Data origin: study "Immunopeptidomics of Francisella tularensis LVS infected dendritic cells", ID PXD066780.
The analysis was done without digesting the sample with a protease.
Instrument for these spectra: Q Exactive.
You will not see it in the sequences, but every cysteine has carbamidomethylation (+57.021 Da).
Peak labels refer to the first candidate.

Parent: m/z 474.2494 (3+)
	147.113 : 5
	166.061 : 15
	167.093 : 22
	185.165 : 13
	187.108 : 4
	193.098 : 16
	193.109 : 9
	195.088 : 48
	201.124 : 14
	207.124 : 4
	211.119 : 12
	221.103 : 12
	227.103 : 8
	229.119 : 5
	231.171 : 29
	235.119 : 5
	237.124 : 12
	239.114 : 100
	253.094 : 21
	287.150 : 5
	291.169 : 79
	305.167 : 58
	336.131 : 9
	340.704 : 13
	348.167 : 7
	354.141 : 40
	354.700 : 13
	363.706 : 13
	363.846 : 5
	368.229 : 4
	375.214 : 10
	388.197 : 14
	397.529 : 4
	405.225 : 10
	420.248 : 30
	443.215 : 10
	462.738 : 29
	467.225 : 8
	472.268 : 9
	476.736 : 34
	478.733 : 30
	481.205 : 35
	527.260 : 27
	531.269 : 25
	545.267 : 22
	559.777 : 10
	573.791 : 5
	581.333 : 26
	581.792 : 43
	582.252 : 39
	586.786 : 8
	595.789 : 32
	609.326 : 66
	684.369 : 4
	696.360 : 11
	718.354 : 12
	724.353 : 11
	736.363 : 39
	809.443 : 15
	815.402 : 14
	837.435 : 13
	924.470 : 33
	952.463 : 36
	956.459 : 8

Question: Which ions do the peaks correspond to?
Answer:
a(2)	211.12
b(2)-18	221.10
y(2)	231.17
b(2)	239.11
b(3)-18	336.13
b(3)	354.14
y(3)	368.23
int. FRA	375.21
int. APHV	405.23
y(7)^2+	420.25
b(7)^2+	443.22
b(4)	467.23
int. FRAP	472.27
b(8)^2+	478.73
int. HDLD	481.21
b(9)^2+	527.26
b(5)	582.25
b(10)-18^2+	586.79
b(10)^2+	595.79
b(8)	956.46

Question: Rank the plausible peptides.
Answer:
  THDLDFRAPHVL (confidence 99%)

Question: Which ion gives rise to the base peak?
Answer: Identity of m/z 239.114: b(2) - the first 2 residues (TH), charge 1+.

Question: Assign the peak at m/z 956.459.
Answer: The m/z 956.459 peak is b(8), meaning the first 8 residues (THDLDFRA), charge 1+.

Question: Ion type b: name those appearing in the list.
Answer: b2, b3, b4, b5, b7, b8, b9 and b10.